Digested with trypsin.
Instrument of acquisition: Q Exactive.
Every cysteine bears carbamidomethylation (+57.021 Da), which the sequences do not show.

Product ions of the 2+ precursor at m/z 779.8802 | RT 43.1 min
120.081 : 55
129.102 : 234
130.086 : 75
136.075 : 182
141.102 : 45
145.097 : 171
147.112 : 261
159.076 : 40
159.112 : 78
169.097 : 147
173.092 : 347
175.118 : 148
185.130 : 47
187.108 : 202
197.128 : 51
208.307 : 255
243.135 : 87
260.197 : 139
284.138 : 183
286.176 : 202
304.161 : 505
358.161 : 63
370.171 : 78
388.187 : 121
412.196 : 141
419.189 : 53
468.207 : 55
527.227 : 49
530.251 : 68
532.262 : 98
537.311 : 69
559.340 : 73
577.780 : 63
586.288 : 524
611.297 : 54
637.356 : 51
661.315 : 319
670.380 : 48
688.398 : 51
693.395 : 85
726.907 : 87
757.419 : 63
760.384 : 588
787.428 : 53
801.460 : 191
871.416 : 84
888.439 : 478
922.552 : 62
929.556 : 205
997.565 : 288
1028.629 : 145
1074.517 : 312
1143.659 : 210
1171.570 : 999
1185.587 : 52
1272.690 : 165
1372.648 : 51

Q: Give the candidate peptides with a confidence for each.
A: VSSNPWQVELDER - 0.99

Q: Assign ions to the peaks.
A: a(2) = 159.112 | b(2)-H2O = 169.097 | y(1) = 175.118 | b(2) = 187.108 | internal EL = 243.135 | internal PW = 284.138 | y(2) = 304.161 | internal ELD = 358.161 | b(4)-H2O = 370.171 | b(4) = 388.187 | internal PWQ = 412.196 | y(3) = 419.189 | b(5)-NH3 = 468.207 | y(9)-NH3(2+) = 577.780 | y(9)(2+) = 586.288 | y(5) = 661.315 | y(6) = 760.384 | y(7)-NH3 = 871.416 | y(7) = 888.439 | y(8) = 1074.517 | y(9) = 1171.570 | y(11) = 1372.648

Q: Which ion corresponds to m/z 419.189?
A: The annotation at m/z 419.189 is y(3), which stands for the last 3 residues (DER), charge 1+.

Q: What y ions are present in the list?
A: y1, y2, y3, y5, y6, y7, y8, y9 and y11.

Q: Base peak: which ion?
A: Identity of m/z 1171.570: y(9) - the last 9 residues (PWQVELDER), charge 1+.